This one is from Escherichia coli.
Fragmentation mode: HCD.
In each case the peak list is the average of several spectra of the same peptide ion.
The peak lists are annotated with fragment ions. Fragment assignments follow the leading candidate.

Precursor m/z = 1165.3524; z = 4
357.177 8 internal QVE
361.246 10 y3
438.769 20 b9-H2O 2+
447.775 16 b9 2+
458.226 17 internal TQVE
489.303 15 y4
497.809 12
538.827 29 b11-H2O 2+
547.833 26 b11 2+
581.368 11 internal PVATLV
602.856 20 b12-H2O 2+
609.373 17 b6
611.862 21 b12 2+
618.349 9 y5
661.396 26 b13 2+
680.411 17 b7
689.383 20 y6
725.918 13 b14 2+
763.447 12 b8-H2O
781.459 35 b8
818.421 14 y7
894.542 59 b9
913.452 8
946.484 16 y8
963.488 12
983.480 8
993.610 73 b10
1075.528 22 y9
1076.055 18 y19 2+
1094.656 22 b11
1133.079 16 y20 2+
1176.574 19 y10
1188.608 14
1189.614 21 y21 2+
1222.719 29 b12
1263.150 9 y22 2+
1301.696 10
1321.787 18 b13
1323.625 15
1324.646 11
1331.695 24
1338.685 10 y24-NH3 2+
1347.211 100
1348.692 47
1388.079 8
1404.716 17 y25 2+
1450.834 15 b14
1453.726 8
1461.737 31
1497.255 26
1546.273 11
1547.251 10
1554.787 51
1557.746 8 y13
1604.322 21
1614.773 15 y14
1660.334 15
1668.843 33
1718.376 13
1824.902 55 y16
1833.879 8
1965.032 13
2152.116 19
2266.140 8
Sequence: GINKPVATLVTQVEVDAN[Deamidated]DPAFLNPTKPIGSFFTEQEAEQLTK
ID confidence: 99%
Mods: deamidation on N18; Matched intensity: 60%; Cleavages seen: 25 of 42